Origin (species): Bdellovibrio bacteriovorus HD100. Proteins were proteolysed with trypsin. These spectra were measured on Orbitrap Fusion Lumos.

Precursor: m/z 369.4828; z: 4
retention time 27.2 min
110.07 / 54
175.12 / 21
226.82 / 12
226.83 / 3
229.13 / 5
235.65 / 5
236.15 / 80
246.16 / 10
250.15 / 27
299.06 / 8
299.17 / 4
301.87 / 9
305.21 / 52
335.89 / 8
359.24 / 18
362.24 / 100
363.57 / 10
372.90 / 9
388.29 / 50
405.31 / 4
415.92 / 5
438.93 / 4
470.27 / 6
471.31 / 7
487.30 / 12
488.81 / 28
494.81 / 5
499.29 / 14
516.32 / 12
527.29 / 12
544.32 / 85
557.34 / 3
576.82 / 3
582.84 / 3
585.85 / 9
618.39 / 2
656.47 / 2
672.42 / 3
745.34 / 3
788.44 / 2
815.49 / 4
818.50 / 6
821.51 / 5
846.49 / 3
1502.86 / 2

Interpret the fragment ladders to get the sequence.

A neutral mass of 1473.902 Da follows from the precursor at m/z 369.4828 with charge 4+.

From a start of water plus a proton (19.018), the y ions read from the C-terminal end:
y1 175.12: +156.10 = R
y2 246.16: +71.04 = A
y3 359.24: +113.08 = L/I
y4 487.30: +128.06 = Q
y5 544.32: +57.02 = G
Step from the last y ion to MH+: 930.59 = unidentified residues

b ions in order from the N-terminus, measured from a proton (1.007):
b1 362.24: +361.23 = G with the terminal +304.21
b2 499.29: +137.05 = H

Between the cleavages of b 499.29 and y 544.32, by the precursor mass: 432.31 = K(+304.21)

Matched peptide: (+304.21)-GHK(+304.21)GQLAR. Calculated mass: 1473.903 Da. The masses do not tell L from I, so that choice is not read from the ladders.

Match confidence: firm
Fragment ions:
immonium H 110.07
y1+ 175.12
y2-NH3+ 229.13
y2+ 246.16
b2++ 250.15
internal GQL 299.17
cleaved tag 305.21
y3+ 359.24
b1+ 362.24
b5+++ 372.90
y4-NH3+ 470.27
y4+ 487.30
y6++ 488.81
b4++ 494.81
b2+ 499.29
y5-NH3+ 527.29
y5+ 544.32
y7++ 557.34
internal K(+304.21)GQ 618.39